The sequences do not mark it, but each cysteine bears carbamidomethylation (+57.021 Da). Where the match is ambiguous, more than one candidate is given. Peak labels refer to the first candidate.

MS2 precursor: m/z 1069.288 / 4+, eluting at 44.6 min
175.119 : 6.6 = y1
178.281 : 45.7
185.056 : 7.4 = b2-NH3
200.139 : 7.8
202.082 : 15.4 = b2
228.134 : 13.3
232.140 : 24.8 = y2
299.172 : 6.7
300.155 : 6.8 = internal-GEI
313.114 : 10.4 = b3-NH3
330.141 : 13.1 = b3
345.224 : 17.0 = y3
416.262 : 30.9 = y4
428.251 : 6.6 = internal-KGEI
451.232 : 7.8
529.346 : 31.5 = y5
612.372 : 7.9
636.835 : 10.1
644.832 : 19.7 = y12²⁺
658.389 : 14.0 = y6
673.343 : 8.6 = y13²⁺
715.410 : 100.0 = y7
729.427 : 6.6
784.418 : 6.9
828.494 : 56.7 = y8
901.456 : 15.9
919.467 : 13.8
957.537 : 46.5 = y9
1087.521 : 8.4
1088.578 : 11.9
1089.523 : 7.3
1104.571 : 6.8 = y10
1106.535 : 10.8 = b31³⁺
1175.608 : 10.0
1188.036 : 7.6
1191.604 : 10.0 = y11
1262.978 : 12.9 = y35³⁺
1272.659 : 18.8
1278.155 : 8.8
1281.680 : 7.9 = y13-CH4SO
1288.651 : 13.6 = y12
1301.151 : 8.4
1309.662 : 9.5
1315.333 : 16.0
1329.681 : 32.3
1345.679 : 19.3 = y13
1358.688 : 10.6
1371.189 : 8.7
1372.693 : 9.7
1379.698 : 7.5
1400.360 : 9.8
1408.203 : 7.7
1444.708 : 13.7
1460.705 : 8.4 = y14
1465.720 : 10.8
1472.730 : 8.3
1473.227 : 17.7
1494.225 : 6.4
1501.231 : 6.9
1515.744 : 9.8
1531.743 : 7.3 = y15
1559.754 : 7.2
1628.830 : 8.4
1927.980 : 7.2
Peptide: SNQGTCYNQRPIVSVGNEVVKGEILADGPSM[+15.9949]ELGELALGR
Est. probability: 0.80
Also possible: SNQGTCYNQRP[+15.9949]IVSVGNEVVKGEILADGPSMELGELALGR, probability 0.10

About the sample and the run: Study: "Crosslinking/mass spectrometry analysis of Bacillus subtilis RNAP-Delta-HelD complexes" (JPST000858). Experimental condition: organism: Bacillus subtilis; material: purified RNA polymerase complex; genotype: RNAP from helD and rpoE (delta) deletion strain; treatment: none (RNAP alone); extract: SEC-enriched crosslinked peptides; fraction: SEC fraction 5. Protein cleavage by trypsin. The spectra were recorded on Orbitrap Fusion Lumos.